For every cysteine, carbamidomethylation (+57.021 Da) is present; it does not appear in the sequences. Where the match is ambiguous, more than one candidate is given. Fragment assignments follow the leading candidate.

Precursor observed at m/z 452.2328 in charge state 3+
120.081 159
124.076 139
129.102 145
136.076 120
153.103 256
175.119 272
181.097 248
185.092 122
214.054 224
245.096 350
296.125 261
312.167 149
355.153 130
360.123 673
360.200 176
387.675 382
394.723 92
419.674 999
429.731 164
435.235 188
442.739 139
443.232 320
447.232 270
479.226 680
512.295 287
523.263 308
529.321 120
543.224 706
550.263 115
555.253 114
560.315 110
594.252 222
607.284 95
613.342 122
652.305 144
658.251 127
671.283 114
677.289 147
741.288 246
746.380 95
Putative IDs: none found
Neutral mass: 1353.677 Da

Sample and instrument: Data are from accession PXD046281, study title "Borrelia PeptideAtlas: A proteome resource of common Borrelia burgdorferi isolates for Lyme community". The material is from Borreliella burgdorferi. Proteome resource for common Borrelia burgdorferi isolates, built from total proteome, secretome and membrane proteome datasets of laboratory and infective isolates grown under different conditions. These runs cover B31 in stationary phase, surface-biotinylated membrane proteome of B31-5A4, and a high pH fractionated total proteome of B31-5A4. Sample details: run type: fraction series; strain: B31-5A4; extract: total proteome, high pH reversed-phase fractionation; fraction: fraction 1.